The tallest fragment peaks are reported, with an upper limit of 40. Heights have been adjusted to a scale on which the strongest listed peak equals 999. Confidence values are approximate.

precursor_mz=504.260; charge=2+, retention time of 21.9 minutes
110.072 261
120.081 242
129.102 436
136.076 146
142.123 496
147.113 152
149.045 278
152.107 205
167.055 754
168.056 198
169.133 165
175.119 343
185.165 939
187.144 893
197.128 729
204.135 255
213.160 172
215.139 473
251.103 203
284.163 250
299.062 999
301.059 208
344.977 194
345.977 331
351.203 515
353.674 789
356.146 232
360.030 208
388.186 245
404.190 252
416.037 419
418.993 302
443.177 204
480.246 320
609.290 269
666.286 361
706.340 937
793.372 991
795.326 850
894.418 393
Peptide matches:
  LTSPEEFGK: very high
Monoisotopic mass: 1006.4971 Da | Backbone bonds with an ion: 8 of 8 | Stretches of unproven order: none
Ions assigned:
  147.113 y1
  204.135 y2
  351.203 y3
  480.246 y4
  609.290 y5
  706.340 y6
  353.674 y6++
  793.372 y7
  894.418 y8
  215.139 b2
  129.102 y1-H2O
  388.186 y7-H2O++
  197.128 b2-H2O
  284.163 b3-H2O
  187.144 a2
  356.146 internal PEE
  443.177 internal SPEE
  120.081 immonium F

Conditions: Proteins were proteolysed with trypsin. Instrument = Q Exactive; fragmentation = HCD.